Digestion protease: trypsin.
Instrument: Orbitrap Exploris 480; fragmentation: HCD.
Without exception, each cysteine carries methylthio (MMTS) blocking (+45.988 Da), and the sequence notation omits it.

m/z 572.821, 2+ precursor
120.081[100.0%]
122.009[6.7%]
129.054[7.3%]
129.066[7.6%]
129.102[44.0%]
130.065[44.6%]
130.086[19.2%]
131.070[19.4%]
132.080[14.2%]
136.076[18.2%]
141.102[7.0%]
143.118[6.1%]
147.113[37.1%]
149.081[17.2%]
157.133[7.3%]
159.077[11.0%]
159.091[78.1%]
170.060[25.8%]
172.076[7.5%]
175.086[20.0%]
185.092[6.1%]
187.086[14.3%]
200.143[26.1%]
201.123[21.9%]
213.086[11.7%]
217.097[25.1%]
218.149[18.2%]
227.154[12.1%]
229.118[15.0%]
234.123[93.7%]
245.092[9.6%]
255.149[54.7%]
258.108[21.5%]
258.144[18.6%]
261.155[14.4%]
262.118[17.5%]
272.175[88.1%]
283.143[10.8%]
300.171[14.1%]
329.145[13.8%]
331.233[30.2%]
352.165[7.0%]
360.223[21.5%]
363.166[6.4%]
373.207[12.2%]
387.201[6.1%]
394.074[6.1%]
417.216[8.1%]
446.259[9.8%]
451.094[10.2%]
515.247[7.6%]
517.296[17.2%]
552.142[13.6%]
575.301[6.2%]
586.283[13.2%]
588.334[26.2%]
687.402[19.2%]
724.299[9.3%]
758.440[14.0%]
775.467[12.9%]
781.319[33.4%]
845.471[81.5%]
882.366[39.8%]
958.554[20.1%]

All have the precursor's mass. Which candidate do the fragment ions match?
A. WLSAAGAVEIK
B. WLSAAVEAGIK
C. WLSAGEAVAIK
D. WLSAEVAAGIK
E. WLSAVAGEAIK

Candidate E. How many b and y ions does each candidate match? 7 for A, 8 for B, 8 for C, 7 for D and 10 for E.

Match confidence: 98%
What each peak is:
y1+: 147.11
y3+: 331.23
y5+: 517.30
y6+: 588.33
y7+: 687.40
y8+: 758.44
y9+: 845.47
y10+: 958.55
b2+: 300.17
b3+: 387.20
y1-H2O+: 129.10
y1-NH3+: 130.09
a2+: 272.18
internal AGE: 258.11
internal SAV: 258.14
internal AGEA: 329.15
Imm-W: 159.09